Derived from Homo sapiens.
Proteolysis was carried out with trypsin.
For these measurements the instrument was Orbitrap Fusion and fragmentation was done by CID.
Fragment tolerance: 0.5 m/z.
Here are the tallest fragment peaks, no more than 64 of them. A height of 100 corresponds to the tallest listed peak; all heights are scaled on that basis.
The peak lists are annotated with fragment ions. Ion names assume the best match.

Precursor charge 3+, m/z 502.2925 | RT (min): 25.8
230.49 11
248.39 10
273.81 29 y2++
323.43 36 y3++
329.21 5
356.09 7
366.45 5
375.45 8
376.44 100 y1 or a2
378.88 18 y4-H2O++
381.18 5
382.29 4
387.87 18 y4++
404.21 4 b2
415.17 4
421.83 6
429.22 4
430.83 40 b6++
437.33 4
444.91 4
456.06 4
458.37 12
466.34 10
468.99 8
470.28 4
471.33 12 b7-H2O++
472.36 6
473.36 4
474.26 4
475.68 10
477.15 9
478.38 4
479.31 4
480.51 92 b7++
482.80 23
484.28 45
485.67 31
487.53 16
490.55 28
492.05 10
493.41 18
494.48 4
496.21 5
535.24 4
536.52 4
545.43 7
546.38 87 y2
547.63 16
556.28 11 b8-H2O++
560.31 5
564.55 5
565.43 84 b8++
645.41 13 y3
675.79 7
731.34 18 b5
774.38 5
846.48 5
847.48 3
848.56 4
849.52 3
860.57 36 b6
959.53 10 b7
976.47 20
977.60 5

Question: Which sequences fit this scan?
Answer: [+229.1629]-SSTPEEVK[+42.0106]K[+229.1629]
Posterior probability: 0.98

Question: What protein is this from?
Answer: Cofilin-1 (CFL1, P23528), residues 23 to 31.

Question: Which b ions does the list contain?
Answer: b2, b5, b6, b7 and b8.

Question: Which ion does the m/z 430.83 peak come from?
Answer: The peak at m/z 430.83 is assigned to b6++, which represents the first 6 residues (SSTPEE), charge 2+.